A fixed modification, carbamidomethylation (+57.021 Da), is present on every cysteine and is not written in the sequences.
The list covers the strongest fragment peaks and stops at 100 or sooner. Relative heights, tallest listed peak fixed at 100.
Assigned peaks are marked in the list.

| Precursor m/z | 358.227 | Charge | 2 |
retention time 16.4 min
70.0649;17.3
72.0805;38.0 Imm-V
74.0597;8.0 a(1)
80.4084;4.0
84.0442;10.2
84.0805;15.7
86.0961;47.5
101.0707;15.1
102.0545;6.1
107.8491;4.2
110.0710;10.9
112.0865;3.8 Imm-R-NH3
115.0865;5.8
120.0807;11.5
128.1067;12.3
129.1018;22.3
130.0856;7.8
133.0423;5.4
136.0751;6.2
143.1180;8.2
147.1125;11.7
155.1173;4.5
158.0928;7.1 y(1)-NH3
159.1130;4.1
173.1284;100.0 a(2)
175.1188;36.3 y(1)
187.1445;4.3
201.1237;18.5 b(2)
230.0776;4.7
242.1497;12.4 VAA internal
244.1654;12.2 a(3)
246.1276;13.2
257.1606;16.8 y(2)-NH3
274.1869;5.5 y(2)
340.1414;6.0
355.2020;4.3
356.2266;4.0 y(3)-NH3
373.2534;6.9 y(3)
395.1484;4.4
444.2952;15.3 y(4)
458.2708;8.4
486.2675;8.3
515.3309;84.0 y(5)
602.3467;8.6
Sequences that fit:
* TVAAVVR: 99%
Share of listed intensity explained: 56% | Bonds covered: 5 of 6 | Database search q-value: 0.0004 | Precursor neutral mass: 714.439 Da

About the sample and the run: The sample was prepared from Toxoplasma gondii ME49. Conditions of this sample: strain: ME49; extract: in-gel tryptic digest. Protein digestion was performed with trypsin. Data acquired on Orbitrap Eclipse.